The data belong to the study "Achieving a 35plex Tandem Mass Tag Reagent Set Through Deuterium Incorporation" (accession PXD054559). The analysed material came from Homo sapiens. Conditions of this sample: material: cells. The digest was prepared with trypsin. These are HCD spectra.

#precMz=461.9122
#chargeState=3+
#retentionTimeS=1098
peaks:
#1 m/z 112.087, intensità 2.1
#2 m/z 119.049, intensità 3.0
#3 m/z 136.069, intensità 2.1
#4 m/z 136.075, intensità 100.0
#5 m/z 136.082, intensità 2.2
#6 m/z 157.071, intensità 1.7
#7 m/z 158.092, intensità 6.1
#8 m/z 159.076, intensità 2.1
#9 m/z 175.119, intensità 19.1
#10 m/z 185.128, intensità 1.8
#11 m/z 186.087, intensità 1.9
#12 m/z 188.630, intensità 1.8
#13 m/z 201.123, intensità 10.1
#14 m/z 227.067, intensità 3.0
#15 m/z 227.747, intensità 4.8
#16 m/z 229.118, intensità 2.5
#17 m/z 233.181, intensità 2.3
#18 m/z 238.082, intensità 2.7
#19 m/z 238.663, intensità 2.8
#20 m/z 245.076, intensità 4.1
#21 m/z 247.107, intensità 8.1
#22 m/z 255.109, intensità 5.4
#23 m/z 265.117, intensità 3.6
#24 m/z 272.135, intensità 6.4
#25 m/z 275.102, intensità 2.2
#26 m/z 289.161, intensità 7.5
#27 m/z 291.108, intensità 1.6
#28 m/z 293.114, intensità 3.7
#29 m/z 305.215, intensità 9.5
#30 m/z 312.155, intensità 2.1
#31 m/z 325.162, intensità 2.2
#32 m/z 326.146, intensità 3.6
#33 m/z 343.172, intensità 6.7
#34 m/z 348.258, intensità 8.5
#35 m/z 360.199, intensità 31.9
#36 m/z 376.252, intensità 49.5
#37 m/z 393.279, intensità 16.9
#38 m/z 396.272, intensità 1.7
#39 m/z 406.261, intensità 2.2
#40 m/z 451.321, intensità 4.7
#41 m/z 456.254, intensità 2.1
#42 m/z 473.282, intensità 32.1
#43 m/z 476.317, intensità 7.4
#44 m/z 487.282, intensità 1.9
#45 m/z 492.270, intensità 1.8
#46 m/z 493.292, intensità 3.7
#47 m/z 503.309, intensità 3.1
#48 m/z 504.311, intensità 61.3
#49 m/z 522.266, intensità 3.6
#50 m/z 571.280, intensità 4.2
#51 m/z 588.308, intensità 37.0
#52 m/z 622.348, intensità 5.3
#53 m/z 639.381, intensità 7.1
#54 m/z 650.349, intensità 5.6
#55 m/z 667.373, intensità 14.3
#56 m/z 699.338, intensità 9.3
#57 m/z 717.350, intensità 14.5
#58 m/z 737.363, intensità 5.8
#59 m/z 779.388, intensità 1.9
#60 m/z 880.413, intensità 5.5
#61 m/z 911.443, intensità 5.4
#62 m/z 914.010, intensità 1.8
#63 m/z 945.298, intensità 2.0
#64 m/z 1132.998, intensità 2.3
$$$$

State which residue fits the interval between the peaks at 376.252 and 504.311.
Gap of 128.059 observed, consistent with residue mass 128.059 for glutamine (Q).

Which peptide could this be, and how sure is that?
[TMTpro]-AQYEDIANR (very strong, 99%)

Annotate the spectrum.
  136.075 Y immonium
  504.311 b2
  376.252 b1
  588.308 y5
  473.282 y4
  360.199 y3
  175.119 y1
  717.350 y6
  667.373 b3
  201.123 int. DI-CO
  305.215 cleaved tag
  699.338 y6-H2O
  348.258 a1
  289.161 y2
  476.317 a2
  639.381 a3
  343.172 y3-NH3
  272.135 y2-NH3
  158.092 y1-NH3
  650.349 b3-NH3
  880.413 y7
  911.443 b5
  571.280 y5-NH3
  245.076 int. ED
  293.114 int. YE
  265.117 int. YE-CO
  227.067 int. ED-H2O
  229.118 int. DI
  275.102 int. YE-H2O
  112.087 R-NH3 immonium
  456.254 y4-NH3
  186.087 int. AN
  779.388 b4-NH3
  487.282 b2-NH3
  185.128 int. IA

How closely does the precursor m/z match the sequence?
Theory gives m/z 461.9111; the error is then +2.4 ppm.

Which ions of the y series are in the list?
y1, y2, y3, y4, y5, y6 and y7.

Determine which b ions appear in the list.
b1, b2, b3 and b5.

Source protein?
Keratin, type II cytoskeletal 75 (KRT75, O95678), residues 325 to 333; it is shared, with other genes numbering 1.